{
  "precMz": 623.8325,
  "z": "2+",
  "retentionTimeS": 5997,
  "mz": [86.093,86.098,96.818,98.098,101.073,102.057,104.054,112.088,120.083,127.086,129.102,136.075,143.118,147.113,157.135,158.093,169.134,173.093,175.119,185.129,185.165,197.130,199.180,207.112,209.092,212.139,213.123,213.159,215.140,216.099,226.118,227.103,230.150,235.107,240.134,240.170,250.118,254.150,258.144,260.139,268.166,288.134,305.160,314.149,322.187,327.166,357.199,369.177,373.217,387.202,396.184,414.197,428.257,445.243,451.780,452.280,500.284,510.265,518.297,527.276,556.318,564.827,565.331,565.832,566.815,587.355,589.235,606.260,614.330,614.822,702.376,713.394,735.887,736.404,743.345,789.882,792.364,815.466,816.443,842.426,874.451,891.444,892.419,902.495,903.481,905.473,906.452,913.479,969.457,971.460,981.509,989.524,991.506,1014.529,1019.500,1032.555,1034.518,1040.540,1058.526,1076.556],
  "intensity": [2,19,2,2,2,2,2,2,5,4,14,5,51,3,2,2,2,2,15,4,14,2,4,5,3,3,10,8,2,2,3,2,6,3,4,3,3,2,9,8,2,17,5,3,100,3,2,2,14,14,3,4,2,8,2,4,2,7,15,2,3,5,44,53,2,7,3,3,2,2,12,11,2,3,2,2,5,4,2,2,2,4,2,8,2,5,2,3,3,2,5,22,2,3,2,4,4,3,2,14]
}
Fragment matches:
  175.119 y1
  373.217 y3
  587.355 y5
  702.376 y6
  815.466 y7
  902.495 y8
  989.524 y9
  1076.556 y10
  258.144 b2
  874.451 b8
  158.093 y1-NH3
  240.134 b2-H2O
  327.166 b3-H2O
  414.197 b4-H2O
  143.118 a1
  230.150 a2
  86.098 immonium L/I
Potential peptides:
#1 (cam)-LSSSIDTIPTR (prob. 85%)
Elemental formula: C52H91N15O20; Calculated mass: 1245.6565 Da; Error: -4.8 ppm; Bond coverage: 8 of 10; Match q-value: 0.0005; Precursor neutral mass: 1245.650 Da; Order not shown by the fragments: T7-I8, P9-T10

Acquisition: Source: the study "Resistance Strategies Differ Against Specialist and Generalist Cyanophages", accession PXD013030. Conditions of this sample: organism: Synechococcus; treatment: uninfected. Digestion of the proteins employed trypsin. Peptides were fragmented with HCD and the spectra were recorded on Q Exactive.